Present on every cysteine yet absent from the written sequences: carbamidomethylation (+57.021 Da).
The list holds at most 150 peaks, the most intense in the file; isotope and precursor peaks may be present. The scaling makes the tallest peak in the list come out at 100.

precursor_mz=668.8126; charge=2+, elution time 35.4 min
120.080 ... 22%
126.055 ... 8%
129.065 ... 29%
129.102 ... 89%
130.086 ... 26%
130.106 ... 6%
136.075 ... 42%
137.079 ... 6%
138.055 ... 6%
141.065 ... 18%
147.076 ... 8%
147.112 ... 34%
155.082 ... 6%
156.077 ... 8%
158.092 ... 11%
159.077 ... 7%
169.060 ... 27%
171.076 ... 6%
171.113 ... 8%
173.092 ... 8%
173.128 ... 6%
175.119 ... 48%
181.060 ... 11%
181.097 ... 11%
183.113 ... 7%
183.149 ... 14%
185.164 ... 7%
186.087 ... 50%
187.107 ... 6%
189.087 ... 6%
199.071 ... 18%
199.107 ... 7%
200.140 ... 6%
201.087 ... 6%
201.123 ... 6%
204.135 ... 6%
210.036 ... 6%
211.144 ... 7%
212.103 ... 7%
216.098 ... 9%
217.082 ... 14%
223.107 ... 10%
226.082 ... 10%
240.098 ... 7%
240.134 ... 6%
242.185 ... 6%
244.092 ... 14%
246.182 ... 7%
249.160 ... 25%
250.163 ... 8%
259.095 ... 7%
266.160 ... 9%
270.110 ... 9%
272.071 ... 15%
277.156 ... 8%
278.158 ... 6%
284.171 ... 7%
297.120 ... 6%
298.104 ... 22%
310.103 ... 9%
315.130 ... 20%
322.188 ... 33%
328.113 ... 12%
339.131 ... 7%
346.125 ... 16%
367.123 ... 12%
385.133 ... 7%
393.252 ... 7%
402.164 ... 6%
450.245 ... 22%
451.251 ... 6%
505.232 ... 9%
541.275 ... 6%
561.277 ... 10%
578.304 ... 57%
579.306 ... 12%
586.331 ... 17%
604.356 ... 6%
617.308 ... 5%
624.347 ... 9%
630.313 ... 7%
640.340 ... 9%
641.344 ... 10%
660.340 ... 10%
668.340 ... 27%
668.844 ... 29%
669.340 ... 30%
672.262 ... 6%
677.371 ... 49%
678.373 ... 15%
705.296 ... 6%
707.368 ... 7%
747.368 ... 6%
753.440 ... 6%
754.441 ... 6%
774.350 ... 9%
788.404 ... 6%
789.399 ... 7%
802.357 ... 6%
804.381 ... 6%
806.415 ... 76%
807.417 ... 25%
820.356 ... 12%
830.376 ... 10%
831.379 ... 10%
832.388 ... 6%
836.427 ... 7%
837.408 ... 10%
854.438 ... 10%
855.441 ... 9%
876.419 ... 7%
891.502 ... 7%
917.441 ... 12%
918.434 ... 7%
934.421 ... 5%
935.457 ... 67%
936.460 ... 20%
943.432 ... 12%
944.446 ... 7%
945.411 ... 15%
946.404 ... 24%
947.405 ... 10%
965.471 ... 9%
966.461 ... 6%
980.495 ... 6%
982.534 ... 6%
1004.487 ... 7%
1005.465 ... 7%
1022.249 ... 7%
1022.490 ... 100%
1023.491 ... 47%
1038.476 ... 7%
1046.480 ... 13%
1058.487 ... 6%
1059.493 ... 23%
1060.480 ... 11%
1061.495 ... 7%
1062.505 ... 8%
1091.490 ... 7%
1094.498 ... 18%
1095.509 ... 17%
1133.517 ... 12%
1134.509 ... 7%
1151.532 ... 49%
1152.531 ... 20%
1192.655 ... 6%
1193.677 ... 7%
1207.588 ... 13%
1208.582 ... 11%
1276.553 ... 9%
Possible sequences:
1) ANESEEVQQFR | 0.99
Chemical formula: C55H85N17O22 | Error: +3.8 ppm | Bond coverage: 9 of 10 | Protein match: Calpain small subunit 1 (CAPNS1, A0A6J2EZN0) | Location: 89-99 | Taxon: Zalophus californianus | Observed mass: 1335.611 Da
Fragment assignments: y1 (175.119); y2 (322.188); y3 (450.245); y4 (578.304); y5 (677.371); y6 (806.415); y7 (935.457); y8 (1022.490); y9 (1151.532); b2 (186.087); b3 (315.130); b4 (402.164); y4-NH3 (561.277); y5-NH3 (660.340); y6-H2O (788.404); y7-H2O (917.441); y8-H2O (1004.487); y8-NH3 (1005.465); y9-H2O (1133.517); b2-NH3 (169.060); b3-H2O (297.120); b3-NH3 (298.104); b4-NH3 (385.133); a2 (158.092); ES-CO internal (189.087); ES-H2O internal (199.071); NE-CO internal (216.098); ES internal (217.082); NE-H2O internal (226.082); NE internal (244.092); EE internal (259.095); ESE-H2O internal (328.113); ESE internal (346.125); imm(F) (120.080); y3 isotope (451.251); y4 isotope (579.306); y5 isotope (678.373); y6 isotope (807.417); y7 isotope (936.460); y8 isotope (1023.491); y9 isotope (1152.531)

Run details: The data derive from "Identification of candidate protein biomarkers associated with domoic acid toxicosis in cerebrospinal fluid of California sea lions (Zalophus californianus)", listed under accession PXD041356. The origin of the sample is Zalophus californianus. Sample details: material: cerebrospinal fluid; setting: stranded animals in rehabilitation, collected post-mortem. Enzymatic digestion was performed using trypsin. MS instrument: Orbitrap Fusion Lumos.